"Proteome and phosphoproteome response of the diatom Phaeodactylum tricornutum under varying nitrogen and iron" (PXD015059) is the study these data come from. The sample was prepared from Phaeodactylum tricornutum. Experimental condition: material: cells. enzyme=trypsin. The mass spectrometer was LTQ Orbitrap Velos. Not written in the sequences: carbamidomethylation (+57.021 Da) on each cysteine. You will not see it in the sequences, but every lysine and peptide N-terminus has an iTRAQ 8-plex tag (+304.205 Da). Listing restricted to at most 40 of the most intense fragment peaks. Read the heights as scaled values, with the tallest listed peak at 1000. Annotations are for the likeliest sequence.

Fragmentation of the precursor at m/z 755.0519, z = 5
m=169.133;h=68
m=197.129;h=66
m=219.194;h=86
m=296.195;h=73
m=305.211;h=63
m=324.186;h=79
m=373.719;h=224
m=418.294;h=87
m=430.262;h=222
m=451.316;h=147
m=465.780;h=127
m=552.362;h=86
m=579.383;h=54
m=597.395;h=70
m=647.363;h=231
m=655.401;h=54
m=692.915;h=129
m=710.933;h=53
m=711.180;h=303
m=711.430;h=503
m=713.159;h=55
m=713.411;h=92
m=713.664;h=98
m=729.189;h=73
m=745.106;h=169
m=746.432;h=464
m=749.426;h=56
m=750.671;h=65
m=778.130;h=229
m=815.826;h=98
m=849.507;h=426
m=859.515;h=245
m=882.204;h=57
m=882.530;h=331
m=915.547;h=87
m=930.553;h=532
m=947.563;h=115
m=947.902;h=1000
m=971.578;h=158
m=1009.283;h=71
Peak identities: 451.316 -> y1 +K, 692.915 -> y7²⁺, 711.430 -> y11³⁺, 745.106 -> y12³⁺ +T, 778.130 -> y13³⁺ +V, 815.826 -> y14³⁺ +L, 849.507 -> y15³⁺ +T, 882.530 -> y16³⁺ +V, 915.547 -> y17³⁺ +V, 947.902 -> y18³⁺ +P, 971.578 -> y19³⁺ +A, 1009.283 -> y20³⁺ +L, 418.294 -> b1 +L, 647.363 -> b3 +ND, 746.432 -> b4 +V, 859.515 -> b5 +L, 930.553 -> b6 +A, 169.133 -> int PV-CO, 197.129 -> int PV, 296.195 -> int PVV, 305.211 -> tag ion
ID: LNDVLAPVVTLVTDKTVTEKVDGK
Confidence: very strong
Modifications: only the fixed ones; Chemical formula: C141[13C]28H292N40[15N]4O50; Precursor mass error: -6.6 ppm; Cleavages seen: 14 of 23; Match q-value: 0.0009; Source protein: Uncharacterized protein (PHATRDRAFT_44643, B7FUS7); Position in protein: 160-183; Order not shown by the fragments: N2-D3, D14-V17, T18-G23